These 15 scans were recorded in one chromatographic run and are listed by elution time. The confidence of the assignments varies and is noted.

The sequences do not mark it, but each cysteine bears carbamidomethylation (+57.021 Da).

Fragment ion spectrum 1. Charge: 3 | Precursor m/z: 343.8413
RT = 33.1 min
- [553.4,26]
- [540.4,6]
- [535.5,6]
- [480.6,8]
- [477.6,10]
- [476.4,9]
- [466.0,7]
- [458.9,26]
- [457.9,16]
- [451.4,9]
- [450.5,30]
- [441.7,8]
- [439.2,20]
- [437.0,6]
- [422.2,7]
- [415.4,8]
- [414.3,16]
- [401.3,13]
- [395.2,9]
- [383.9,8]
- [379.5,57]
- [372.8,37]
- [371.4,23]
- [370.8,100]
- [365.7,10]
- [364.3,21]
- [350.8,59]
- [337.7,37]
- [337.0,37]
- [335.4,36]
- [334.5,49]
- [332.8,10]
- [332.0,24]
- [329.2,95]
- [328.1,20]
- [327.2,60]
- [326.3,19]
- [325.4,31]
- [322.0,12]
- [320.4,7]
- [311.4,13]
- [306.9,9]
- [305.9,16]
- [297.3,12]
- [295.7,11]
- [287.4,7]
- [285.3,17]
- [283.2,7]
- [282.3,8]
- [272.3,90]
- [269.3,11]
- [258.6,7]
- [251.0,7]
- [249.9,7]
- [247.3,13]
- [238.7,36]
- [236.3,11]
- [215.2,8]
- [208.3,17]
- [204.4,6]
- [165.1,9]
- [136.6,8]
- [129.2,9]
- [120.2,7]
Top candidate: FHPGNFGPR selected as M+1 [0.75]; else QEDRQTPR [0.15]
Fragment matches (top candidate):
329.2: y3
272.3: y2
350.8: b6²⁺
379.5: b7²⁺
337.7: precursor-H2O³⁺
372.8: y7²⁺
238.7: y4²⁺
553.4: b5
439.2: b4
285.3: b2
295.7: y5²⁺
476.4: y4

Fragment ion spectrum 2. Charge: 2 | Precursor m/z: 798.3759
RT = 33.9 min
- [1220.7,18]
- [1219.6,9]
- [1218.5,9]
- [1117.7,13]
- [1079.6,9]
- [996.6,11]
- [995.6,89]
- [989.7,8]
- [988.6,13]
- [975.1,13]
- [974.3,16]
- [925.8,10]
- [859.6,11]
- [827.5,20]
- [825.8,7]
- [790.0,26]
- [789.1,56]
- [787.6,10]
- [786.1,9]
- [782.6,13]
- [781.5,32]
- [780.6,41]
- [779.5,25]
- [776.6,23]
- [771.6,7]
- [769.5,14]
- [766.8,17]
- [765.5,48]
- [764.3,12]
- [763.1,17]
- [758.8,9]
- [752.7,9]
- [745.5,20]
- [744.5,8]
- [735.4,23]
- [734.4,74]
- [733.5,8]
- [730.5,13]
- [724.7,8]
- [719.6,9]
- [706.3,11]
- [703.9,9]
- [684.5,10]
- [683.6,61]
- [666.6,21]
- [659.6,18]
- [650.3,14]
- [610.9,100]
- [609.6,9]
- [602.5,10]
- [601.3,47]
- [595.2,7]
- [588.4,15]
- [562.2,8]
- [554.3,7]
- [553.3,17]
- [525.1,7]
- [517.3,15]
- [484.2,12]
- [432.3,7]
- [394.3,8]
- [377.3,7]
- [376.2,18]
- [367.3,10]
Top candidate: [+42.0106]-M[+15.9949]DAPGAPAPAAAPSSAR [0.99]
Fragment matches:
610.9: y14²⁺
995.6: y11
789.1: precursor-H2O²⁺
601.3: b6
827.5: y9
376.2: b3
1220.7: y14
588.4: y6
517.3: y5
769.5: b8
730.5: y8
996.6: y11 13C
602.5: b6 13C
1079.6: b12
703.9: y16²⁺

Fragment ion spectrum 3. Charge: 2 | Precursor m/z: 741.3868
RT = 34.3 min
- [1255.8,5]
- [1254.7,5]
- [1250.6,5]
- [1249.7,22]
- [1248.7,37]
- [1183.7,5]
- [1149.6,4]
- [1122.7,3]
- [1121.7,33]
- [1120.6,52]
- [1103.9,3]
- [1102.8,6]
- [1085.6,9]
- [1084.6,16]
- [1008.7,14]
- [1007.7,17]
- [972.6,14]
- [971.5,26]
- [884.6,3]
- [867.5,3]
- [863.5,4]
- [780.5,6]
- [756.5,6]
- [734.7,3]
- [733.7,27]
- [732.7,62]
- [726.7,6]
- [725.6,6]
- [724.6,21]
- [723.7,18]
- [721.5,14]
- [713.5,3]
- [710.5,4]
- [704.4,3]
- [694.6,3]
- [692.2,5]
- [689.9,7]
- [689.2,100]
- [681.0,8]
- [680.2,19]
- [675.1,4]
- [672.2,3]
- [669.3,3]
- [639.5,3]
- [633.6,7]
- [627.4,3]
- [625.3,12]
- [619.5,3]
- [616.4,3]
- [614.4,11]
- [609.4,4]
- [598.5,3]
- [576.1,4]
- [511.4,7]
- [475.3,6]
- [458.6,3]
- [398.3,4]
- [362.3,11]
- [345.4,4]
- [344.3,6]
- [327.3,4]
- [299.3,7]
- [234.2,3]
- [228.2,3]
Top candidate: VQAVLSQHGSIQQS [0.99]
Fragment matches:
689.2: b13²⁺
732.7: precursor-H2O²⁺
1120.6: b11
1248.7: b12
1121.7: b11 13C
971.5: y9
1249.7: b12 13C
1007.7: b10
1084.6: y10
1008.7: b10 13C
972.6: y9 13C
625.3: b12²⁺
362.3: y3
1085.6: y10 13C
511.4: b5
299.3: b3
475.3: y4
1102.8: b11-H2O
344.3: y3-H2O
756.5: y7
1254.7: y12
1255.8: y12 13C
1183.7: y11
863.5: b8
398.3: b4
598.5: b6
234.2: y2
867.5: y8-NH3
1103.9: b11-H2O 13C
884.6: y8
228.2: b2

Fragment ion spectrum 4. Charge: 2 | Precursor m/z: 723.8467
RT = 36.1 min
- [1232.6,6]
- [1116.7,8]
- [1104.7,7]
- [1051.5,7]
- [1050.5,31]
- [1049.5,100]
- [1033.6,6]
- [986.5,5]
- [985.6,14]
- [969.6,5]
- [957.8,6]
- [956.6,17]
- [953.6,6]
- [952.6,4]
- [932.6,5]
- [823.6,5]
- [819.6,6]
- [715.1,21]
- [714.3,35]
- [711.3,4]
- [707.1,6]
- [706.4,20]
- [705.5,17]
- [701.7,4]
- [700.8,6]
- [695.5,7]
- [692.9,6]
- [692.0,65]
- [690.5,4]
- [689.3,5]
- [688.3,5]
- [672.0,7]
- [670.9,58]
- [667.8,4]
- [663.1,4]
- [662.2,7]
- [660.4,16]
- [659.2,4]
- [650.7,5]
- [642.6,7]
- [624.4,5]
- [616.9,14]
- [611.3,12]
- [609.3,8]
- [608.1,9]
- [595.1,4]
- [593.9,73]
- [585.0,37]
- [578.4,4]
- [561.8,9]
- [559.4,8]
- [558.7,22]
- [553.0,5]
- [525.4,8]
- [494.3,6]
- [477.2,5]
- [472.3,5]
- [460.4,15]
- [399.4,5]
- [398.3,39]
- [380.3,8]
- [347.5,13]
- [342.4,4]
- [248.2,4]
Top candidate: FLHPEVTEAM[+15.9949]EK [0.95]
Fragment matches:
1049.5: y9
593.9: y10²⁺
398.3: b3
585.0: y10-H2O²⁺
1050.5: y9 13C
706.4: y6-H2O or b6-NH3
705.5: b6-H2O
380.3: b3-H2O
525.4: y9²⁺
695.5: a6
953.6: b8
494.3: y4
624.4: b5
399.4: b3 13C
823.6: y7
952.6: y8

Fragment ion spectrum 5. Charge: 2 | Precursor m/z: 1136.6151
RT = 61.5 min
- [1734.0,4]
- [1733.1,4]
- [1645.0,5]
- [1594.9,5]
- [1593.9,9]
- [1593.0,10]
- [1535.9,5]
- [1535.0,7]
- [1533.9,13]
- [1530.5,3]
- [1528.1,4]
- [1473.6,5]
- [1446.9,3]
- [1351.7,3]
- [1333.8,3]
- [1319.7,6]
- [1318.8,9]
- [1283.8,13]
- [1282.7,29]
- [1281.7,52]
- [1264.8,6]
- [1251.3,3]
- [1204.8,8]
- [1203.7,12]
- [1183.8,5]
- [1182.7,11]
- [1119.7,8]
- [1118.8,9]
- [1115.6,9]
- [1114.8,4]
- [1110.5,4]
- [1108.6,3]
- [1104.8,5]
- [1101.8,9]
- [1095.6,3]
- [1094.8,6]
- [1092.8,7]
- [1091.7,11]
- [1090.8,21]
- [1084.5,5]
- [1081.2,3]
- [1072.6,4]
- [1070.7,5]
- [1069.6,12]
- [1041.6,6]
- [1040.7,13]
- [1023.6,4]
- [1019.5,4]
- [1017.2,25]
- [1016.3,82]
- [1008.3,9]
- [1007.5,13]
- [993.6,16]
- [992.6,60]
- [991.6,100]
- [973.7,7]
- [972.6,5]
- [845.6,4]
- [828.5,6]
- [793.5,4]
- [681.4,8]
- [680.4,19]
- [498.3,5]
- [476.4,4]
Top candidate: LKPSNAQSQDIVPTIGFSIEK [0.99]
Fragment matches:
991.6: y9
1016.3: y19²⁺
992.6: y9 13C
1281.7: b12
1282.7: b12 13C
1090.8: y10
680.4: y6
1533.9: y14
1203.7: y11
1069.6: b10
1091.7: y10 13C
1182.7: b11
1593.0: b15
1593.9: b15 13C
1318.8: y12
1204.8: y11 13C
681.4: y6 13C
1535.0: y14 13C
973.7: y9-H2O
1264.8: b12-NH3
1319.7: y12 13C
1183.8: b11 13C
1070.7: b10 13C
1645.0: y15-NH3
1072.6: y10-H2O
793.5: y7
476.4: y4
1733.1: y16
1734.0: y16 13C
1446.9: y13

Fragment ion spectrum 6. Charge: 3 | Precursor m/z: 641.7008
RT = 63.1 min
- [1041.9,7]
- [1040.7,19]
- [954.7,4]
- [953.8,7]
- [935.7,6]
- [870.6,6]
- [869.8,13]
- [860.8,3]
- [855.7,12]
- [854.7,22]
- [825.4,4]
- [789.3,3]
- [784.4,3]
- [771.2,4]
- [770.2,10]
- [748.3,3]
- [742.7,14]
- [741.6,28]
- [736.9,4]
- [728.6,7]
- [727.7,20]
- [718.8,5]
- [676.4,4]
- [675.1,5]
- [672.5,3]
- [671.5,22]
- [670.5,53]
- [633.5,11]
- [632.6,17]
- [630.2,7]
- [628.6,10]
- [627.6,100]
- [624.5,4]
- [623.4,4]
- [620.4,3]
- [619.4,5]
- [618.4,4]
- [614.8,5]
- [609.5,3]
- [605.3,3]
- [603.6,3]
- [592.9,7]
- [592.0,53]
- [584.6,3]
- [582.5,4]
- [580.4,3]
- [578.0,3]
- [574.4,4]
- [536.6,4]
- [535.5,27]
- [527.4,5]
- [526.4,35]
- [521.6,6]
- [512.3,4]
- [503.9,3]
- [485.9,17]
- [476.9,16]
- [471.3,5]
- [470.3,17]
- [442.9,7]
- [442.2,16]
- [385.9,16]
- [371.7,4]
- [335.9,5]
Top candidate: RPTDYHISVLAPILATR [0.99]
Fragment matches:
627.6: b11²⁺
592.0: b10²⁺
670.5: y6
526.4: b14³⁺ or b9-H2O²⁺
741.6: y7
535.5: b9²⁺
671.5: y6 13C
854.7: y8
727.7: y13²⁺
1040.7: y10
470.3: b4
485.9: b8²⁺
476.9: b8-H2O²⁺
385.9: b6²⁺
742.7: y7 13C
855.7: y8 13C
953.8: y9
1041.9: y10 13C
471.3: b4 13C
954.7: y9 13C

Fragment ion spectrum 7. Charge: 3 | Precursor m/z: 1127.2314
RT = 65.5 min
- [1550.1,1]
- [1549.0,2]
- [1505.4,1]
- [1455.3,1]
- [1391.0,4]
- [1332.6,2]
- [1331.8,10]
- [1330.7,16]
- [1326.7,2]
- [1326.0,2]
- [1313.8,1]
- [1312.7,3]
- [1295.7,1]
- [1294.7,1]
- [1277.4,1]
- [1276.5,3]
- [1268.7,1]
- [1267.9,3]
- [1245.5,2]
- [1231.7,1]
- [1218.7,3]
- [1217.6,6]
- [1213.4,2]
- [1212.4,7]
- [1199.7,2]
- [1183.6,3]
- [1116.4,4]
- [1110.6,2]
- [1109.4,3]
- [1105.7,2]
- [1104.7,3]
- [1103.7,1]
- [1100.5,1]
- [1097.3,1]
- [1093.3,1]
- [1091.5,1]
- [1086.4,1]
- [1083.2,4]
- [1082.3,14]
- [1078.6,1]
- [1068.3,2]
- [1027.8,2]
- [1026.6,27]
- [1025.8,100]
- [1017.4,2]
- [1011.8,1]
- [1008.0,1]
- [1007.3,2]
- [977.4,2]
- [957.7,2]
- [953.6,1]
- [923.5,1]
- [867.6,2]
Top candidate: VAISTEEVQFLIPPESQAEKPEAGDKPAAAEQ [0.90]
Fragment matches:
1025.8: y20²⁺
1330.7: b12
1082.3: y21²⁺
1331.8: b12 13C
1217.6: b11
1218.7: b11 13C
1312.7: b12-H2O
1183.6: y12
1104.7: b10
1105.7: b10 13C
1313.8: b12-H2O 13C

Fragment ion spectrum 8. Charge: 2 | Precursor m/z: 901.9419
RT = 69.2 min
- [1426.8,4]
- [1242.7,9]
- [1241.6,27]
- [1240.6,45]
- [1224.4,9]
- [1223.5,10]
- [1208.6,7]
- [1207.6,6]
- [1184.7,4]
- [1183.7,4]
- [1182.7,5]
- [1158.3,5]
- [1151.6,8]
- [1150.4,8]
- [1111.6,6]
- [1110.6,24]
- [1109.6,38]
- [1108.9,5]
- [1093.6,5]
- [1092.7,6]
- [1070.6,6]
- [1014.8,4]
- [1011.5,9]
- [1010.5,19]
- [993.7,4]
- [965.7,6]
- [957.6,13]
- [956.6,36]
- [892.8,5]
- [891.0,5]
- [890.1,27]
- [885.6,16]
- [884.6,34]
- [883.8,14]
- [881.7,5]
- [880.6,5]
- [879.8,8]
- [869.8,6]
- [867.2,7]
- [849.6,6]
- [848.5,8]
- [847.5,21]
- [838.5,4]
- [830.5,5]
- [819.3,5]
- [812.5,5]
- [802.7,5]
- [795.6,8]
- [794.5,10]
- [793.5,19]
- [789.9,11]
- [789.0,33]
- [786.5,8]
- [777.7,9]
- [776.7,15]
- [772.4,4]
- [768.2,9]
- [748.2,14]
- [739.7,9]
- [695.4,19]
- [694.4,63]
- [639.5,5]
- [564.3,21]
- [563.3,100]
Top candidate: NVYLEDIYVMPQYR [0.99]
Fragment matches:
563.3: y4
694.4: y5
1240.6: b10
1109.6: b9
956.6: y7
1241.6: b10 13C
1110.6: b9 13C
847.5: b7
564.3: y4 13C
1010.5: b8
695.4: y5 13C
793.5: y6
957.6: y7 13C
1223.5: b10-NH3
794.5: y6 13C
1011.5: b8 13C
1224.4: b10-NH3 13C
848.5: b7 13C
1092.7: b9-NH3
830.5: b7-NH3
1093.6: b9-NH3 13C
1426.8: y11

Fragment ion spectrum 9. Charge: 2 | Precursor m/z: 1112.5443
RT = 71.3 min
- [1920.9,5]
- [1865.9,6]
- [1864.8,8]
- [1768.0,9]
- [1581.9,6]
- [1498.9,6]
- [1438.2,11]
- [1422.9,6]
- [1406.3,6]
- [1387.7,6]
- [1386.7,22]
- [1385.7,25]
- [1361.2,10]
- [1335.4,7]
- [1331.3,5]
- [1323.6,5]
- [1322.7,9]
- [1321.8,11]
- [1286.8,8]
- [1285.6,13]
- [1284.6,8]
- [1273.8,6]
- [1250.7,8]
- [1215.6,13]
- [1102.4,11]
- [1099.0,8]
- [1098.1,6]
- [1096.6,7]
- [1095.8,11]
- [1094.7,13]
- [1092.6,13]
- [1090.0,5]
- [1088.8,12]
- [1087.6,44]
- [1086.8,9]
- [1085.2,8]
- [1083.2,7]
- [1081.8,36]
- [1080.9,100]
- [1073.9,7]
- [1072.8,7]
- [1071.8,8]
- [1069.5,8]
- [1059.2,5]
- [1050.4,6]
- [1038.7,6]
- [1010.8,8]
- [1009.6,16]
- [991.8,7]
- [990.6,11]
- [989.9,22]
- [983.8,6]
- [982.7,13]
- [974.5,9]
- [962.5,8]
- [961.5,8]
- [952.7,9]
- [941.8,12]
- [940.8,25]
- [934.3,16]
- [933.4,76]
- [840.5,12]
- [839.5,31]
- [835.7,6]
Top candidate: VM[+15.9949]LPGQCHYLGLPVADYFK [0.90]
Fragment matches:
933.4: y16²⁺
839.5: y7
1385.7: b12
1386.7: b12 13C
989.9: y17²⁺
1009.6: y9
1285.6: y11
1215.6: b10
840.5: y7 13C
1102.4: b9
1768.0: y15 or b16
952.7: y8
1286.8: y11 13C
1010.8: y9 13C
1864.8: y16
1422.9: y12
1581.9: b14
1865.9: y16 13C

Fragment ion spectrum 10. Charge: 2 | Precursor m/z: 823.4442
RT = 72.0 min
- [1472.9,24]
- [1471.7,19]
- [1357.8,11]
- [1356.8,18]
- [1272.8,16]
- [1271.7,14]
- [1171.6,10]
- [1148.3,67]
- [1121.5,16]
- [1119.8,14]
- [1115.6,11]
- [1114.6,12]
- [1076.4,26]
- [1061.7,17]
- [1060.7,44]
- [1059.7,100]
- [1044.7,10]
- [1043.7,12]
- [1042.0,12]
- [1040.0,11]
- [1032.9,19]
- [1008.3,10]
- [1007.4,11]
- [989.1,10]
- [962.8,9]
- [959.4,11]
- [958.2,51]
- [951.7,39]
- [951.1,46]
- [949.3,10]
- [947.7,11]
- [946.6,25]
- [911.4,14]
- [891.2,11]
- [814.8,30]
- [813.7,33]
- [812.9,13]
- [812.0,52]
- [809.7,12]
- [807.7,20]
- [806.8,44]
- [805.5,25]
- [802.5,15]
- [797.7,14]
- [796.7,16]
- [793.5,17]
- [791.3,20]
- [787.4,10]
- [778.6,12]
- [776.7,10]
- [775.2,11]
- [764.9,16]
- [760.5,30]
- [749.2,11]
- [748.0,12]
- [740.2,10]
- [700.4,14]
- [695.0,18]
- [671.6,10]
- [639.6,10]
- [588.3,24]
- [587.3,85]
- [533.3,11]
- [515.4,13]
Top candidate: ARFPDLPFVALEDR [0.90]
Fragment matches:
1059.7: y9
587.3: b5
1060.7: y9 13C
946.6: y8
588.3: b5 13C
1471.7: b13
1356.8: b12
1271.7: y11
700.4: b6
515.4: y4-NH3
1114.6: b10
1043.7: b9
1357.8: b12 13C
1115.6: b10 13C
947.7: y8 13C
1044.7: b9 13C

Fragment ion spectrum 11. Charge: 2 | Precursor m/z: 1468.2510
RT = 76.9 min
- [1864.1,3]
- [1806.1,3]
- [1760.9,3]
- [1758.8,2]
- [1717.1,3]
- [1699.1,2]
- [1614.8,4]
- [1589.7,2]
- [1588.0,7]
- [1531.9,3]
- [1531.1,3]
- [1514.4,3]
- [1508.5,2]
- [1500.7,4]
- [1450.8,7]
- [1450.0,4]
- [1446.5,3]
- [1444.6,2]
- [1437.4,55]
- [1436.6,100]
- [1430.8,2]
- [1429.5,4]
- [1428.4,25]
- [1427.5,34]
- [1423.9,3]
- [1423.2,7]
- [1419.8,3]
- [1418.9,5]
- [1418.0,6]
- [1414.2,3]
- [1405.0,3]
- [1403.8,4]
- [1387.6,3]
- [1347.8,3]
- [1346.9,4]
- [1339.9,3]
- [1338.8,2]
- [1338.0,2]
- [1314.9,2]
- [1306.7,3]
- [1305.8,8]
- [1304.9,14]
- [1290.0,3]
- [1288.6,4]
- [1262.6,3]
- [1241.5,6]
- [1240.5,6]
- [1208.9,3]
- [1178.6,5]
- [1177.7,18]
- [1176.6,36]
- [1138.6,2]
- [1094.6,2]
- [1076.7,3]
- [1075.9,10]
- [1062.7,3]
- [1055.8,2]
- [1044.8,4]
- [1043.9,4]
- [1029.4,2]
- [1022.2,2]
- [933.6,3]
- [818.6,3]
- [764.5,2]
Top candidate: EEVVTIDTWM[+15.9949]QGLLKPTCLYGQLPK [0.99]
Fragment matches:
1176.6: y10
1177.7: y10 13C
1304.9: y11
1075.9: y18²⁺
1305.8: y11 13C
1588.0: y14
1418.0: y12
1418.9: y12 13C
1500.7: b13-H2O
1614.8: b14-NH3
1387.6: b12-H2O
1531.1: y13
1062.7: y9-NH3
818.6: y7
1531.9: y13 13C
1699.1: y15-NH3

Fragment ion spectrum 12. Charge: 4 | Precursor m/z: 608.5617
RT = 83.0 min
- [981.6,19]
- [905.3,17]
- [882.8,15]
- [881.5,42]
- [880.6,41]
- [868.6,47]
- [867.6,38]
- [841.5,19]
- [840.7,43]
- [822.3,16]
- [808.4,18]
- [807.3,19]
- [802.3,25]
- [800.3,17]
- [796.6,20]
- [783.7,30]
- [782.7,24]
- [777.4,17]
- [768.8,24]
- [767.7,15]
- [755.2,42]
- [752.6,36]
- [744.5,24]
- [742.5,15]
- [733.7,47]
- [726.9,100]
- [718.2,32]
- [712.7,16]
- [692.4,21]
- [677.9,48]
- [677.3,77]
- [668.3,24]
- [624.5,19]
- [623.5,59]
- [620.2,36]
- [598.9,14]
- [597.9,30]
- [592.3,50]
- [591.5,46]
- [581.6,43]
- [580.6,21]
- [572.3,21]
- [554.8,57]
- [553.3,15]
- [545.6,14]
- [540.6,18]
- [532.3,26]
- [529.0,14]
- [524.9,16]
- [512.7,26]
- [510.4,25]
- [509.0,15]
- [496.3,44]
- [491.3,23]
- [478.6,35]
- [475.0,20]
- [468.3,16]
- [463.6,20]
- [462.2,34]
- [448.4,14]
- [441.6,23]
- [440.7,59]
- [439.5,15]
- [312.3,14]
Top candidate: LAPEVLEDLVQNTEFSEQELK [0.90]
Fragment matches:
677.3: y11²⁺
623.5: b6
733.7: y6
840.7: y14²⁺
880.6: y7
867.6: b8
752.6: b7
510.4: b5
624.5: b6 13C
540.6: b10²⁺
905.3: y15²⁺
767.7: b14-H2O²⁺

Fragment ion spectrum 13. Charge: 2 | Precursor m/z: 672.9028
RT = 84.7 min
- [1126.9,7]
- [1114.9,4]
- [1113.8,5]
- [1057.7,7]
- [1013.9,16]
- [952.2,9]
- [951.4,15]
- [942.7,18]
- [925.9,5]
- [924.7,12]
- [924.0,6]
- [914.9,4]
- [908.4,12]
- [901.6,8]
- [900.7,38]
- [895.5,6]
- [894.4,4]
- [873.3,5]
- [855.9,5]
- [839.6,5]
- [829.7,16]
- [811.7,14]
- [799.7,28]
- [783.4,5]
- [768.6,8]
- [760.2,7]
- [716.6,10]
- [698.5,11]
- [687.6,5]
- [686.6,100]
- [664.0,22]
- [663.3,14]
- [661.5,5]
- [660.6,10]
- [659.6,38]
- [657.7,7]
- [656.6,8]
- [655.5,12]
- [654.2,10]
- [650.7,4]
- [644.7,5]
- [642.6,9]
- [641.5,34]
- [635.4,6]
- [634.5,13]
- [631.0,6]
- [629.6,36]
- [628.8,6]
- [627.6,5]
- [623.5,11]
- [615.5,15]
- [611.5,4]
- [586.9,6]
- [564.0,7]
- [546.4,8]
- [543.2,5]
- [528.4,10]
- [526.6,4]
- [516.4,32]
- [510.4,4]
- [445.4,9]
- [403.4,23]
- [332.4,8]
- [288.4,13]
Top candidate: SMLLTLGLIDLR [0.99]
Fragment matches:
686.6: y6
659.6: b6
900.7: y8
629.6: y5
641.5: b6-H2O
516.4: y4
799.7: y7
403.4: y3
664.0: precursor-H2O²⁺
942.7: b9
1013.9: y9
829.7: b8
811.7: b8-H2O
288.4: y2
924.7: b9-H2O
698.5: b7-H2O
528.4: b5-H2O
660.6: b6 13C
716.6: b7
642.6: b6-H2O 13C
445.4: b4
901.6: y8 13C
332.4: b3
546.4: b5
1057.7: b10
1126.9: y10
925.9: b9-H2O 13C
687.6: y6 13C
611.5: y5-H2O

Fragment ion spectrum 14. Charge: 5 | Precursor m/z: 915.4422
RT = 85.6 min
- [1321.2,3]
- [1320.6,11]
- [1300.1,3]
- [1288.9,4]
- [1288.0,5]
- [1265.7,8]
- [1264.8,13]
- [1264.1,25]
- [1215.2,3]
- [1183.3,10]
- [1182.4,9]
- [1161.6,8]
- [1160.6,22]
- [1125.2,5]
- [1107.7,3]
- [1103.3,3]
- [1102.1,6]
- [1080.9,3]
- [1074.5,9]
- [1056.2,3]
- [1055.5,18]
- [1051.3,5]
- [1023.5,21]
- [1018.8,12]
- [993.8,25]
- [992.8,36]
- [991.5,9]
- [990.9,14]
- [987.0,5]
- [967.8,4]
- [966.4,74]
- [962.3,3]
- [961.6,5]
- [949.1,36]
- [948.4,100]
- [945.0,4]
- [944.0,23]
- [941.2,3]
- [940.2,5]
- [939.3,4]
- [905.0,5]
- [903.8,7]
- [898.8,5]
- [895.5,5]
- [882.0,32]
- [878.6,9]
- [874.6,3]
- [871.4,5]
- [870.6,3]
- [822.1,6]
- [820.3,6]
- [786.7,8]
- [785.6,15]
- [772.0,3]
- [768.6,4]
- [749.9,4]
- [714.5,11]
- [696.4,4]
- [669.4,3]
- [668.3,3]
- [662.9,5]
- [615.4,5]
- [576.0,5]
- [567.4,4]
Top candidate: GLWEEVAPTLPDGHFDGILYDTYPLSEEAWHTHQFNFIK [0.90]
Fragment matches:
992.8: y16²⁺
1264.1: y20²⁺ or y32³⁺
944.0: y15²⁺
785.6: b7
714.5: b6
1320.6: y21²⁺ or y34³⁺
1182.4: y19²⁺
1074.5: y17²⁺
786.7: b7 13C
615.4: b5
696.4: b6-H2O

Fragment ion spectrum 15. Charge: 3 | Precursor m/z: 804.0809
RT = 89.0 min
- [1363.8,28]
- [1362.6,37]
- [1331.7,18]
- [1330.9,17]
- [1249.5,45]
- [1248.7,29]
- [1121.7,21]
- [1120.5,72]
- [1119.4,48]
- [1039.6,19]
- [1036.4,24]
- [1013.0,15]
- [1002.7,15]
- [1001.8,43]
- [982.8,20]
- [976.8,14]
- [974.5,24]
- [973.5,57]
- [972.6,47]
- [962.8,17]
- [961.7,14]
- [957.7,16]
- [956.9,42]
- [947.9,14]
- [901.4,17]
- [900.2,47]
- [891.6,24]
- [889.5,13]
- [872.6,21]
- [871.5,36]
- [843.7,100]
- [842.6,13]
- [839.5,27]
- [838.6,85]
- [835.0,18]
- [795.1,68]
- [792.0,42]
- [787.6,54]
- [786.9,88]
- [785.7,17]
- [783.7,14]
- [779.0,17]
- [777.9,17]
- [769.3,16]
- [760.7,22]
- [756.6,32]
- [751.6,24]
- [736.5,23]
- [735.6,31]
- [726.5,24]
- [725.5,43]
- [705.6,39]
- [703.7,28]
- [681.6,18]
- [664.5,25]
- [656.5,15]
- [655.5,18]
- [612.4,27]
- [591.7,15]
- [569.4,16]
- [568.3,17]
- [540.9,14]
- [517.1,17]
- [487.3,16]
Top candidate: DAQALLLLYDITNQSSFDNIR [0.99]
Fragment matches:
843.7: y14²⁺
786.9: y13²⁺ or b14²⁺
838.6: b8 or y7
900.2: y15²⁺
725.5: b7
1001.8: b9
956.9: y16²⁺
705.6: y12²⁺
612.4: b6
664.5: y5
751.6: y6
726.5: b7 13C
1330.9: b12
777.9: b14-H2O²⁺ or y13-H2O²⁺
1002.7: b9 13C
1013.0: y17²⁺
591.7: y10²⁺
540.9: y9²⁺

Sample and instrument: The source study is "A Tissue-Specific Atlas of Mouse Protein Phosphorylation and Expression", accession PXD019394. The sample comes from Mus musculus. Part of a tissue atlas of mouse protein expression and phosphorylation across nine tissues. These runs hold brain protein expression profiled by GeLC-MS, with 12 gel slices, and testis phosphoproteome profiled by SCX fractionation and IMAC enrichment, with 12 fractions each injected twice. Conditions of this sample: run type: fraction series; material: brain; extract: whole proteome, in-gel tryptic digest; fraction: 11. Protein cleavage by trypsin. MS/MS on LTQ Orbitrap, fragmentation by CID. Fragments were measured at unit resolution, so match them within 0.5 m/z.